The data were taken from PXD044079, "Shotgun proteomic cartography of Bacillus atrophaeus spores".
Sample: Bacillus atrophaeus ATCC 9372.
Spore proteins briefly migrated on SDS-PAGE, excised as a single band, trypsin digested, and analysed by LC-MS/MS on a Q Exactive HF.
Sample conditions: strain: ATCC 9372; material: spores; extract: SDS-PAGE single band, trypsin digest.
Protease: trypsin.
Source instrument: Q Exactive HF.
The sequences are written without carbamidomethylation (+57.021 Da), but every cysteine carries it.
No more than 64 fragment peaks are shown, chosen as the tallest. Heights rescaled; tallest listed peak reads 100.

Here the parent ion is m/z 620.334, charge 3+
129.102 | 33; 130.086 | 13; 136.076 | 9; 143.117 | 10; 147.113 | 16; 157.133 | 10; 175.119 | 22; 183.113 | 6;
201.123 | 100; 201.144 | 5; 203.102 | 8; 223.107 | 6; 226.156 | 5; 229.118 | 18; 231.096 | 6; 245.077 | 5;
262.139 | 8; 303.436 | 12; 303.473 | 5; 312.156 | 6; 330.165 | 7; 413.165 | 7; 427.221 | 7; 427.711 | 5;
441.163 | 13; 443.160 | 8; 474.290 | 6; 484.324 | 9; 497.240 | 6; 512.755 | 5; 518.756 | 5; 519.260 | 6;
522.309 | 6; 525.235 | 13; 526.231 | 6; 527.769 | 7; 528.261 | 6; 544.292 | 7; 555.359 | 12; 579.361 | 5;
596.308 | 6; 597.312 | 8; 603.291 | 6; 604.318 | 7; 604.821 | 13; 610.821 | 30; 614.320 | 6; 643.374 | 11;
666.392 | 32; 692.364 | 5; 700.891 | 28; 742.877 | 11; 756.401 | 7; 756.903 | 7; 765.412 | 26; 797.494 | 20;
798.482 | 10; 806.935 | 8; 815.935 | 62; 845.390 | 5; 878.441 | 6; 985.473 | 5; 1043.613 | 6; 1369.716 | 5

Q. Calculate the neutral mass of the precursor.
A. Neutral mass: 1857.980 Da; formula: (m/z − 1.00728) × 3.

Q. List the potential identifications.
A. {"DLTEDELGKIRDVIDK": "fairly high"}

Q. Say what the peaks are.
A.
129.102 y1-H2O
130.086 y1-NH3
147.113 y1
201.123 a2
203.102 int. TE-CO
229.118 b2
231.096 int. TE
245.077 int. ED
262.139 y2
312.156 b3-H2O
330.165 b3
474.290 y4
522.309 y9 2+
544.292 y14 3+
614.320 p-H2O 3+
643.374 y11 2+
692.364 y12-NH3 2+
700.891 y12 2+
742.877 b13 2+
756.401 y13-H2O 2+
756.903 y13-NH3 2+
765.412 y13 2+
806.935 y14-H2O 2+
815.935 y14 2+
1043.613 y9